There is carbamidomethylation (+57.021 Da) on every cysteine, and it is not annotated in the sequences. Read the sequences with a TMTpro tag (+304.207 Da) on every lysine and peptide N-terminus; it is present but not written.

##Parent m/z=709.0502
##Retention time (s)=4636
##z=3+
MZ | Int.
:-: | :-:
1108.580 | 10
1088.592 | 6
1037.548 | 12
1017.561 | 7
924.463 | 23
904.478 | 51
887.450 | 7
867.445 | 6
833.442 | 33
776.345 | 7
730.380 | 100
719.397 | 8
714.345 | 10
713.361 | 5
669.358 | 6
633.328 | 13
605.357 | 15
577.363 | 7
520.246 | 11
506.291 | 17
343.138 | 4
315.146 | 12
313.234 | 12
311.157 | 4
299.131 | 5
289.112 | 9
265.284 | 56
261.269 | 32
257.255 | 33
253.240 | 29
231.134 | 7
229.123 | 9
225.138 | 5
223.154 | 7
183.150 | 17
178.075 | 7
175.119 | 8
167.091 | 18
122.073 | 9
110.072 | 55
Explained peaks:
175.119: y1 +R
520.246: y6
633.328: y7 +L
730.380: y8 +P
867.445: y9 +H
924.463: y10 +G
1037.548: y11 +L
1108.580: y12 +A
506.291: b2 +SN
605.357: b3 +V
719.397: b4 +N
833.442: b6 +GG
904.478: b7 +A
1017.561: b8 +I
1088.592: b9 +A
713.361: y8-NH3
887.450: b7-NH3
577.363: a3
289.112: int. GSGS
110.072: imm(H)
Best candidate: SNVNGGAIALGHPLGGSGSR
Match confidence: near certain
PTMs: only the fixed ones
Chemical formula: C83[13C]7H150N28[15N]2O29
Monoisotopic mass: 2124.1361 Da
Precursor mass error: -3.4 ppm
Explained intensity: 58%
Bonds covered: 13 of 19
Species: Cricetulus griseus
Precursor neutral mass: 2124.129 Da
Order taken from the database: S1-N2, G15-S19

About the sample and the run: The biological material was derived from Cricetulus griseus. Conditions of this sample: run type: fraction series; strain: CHO-K1 GS; material: cells; extract: tryptic peptides, high pH reversed-phase fraction; fraction: fraction 4. The protein sample was treated with trypsin for digestion. Instrument | timsTOF Pro.